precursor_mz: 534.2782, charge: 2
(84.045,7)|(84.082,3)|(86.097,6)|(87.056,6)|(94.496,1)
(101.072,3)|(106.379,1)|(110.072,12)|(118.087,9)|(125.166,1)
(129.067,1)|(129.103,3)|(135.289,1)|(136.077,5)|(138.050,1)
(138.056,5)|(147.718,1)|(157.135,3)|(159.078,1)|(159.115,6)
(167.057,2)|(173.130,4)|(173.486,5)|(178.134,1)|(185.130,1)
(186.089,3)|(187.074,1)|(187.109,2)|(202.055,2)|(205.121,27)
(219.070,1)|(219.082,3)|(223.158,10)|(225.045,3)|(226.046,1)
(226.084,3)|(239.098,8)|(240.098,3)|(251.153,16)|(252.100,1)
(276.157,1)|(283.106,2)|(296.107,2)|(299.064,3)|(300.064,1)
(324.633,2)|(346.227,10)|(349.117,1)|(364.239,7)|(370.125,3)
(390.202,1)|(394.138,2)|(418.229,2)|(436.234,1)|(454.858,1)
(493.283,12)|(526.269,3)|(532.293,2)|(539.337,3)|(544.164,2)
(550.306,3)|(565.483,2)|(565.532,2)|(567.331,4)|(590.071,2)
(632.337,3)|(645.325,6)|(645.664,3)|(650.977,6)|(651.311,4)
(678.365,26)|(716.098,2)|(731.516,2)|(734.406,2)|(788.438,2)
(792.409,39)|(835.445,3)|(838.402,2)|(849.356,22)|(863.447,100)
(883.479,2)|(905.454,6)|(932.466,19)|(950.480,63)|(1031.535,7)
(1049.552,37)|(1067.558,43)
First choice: HLLEGQNASV
Conf.: 99%
Mods: none
Molecular formula: C45H74N14O16
Calculated mass: 1066.5407 Da
Intensity explained: 67%
Measured neutral mass: 1066.542 Da
Order taken from the database: H1-L2
Peak identities: y1 = 118.09, y2 = 205.12, y3 = 276.16, y4 = 390.20, b2 = 251.15, b3 = 364.24, b4 = 493.28, b5 = 550.31, b6 = 678.37, b7 = 792.41, b8 = 863.45, b9 = 950.48, y2-H2O = 187.11, b3-H2O = 346.23, b5-H2O = 532.29, b9-H2O = 932.47, a2 = 223.16, prec = 1067.56, int(AS) = 159.08, int(GQ) = 186.09, int(EG) = 187.07, immonium E-H2O = 84.05, immonium L/I = 86.10, immonium N = 87.06, immonium Q = 101.07, immonium H = 110.07

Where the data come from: Organism of origin: Homo sapiens. Recorded for this sample: run type: fraction series; strain: SK-N-MC expressing HLA-A*02:01; material: cells; health: Ewing sarcoma; treatment: untreated; extract: HLA class I peptides (bb7.2 immunoprecipitation); fraction: 3. A protease was not used on the sample before the peptides were measured. Spectrometer: Orbitrap Fusion.